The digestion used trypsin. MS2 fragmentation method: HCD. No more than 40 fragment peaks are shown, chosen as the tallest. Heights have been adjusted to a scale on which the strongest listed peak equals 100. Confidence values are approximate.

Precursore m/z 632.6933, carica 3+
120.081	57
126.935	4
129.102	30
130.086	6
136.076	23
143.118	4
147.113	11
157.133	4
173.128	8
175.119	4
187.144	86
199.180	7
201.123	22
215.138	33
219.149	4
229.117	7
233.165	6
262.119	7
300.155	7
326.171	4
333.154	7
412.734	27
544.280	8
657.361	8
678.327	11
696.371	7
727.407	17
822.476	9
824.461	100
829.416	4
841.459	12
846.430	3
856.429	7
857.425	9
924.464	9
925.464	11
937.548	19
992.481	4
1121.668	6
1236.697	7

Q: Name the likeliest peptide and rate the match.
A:
- TLFNALDAILPPERPTK: 99%

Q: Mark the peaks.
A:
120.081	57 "imm. F"
126.935	4 "?"
129.102	30 "y1-18"
130.086	6 "y1-17"
136.076	23 "?"
143.118	4 "?"
147.113	11 "y1"
157.133	4 "?"
173.128	8 "?"
175.119	4 "?"
187.144	86 "a2"
199.180	7 "?"
201.123	22 "LD-28 internal"
215.138	33 "b2"
219.149	4 "?"
229.117	7 "LD internal"
233.165	6 "?"
262.119	7 "FN internal"
300.155	7 "ALD internal"
326.171	4 "?"
333.154	7 "FNA internal"
412.734	27 "y7^2"
544.280	8 "?"
657.361	8 "?"
678.327	11 "?"
696.371	7 "?"
727.407	17 "y6"
822.476	9 "?"
824.461	100 "y7"
829.416	4 "b8-17"
841.459	12 "y15^2"
846.430	3 "b8"
856.429	7 "?"
857.425	9 "?"
924.464	9 "?"
925.464	11 "?"
937.548	19 "y8"
992.481	4 "?"
1121.668	6 "y10"
1236.697	7 "y11"

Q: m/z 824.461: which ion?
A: That's y7 at m/z 824.461, in other words the last 7 residues (PPERPTK), charge 1+.

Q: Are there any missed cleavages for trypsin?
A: None.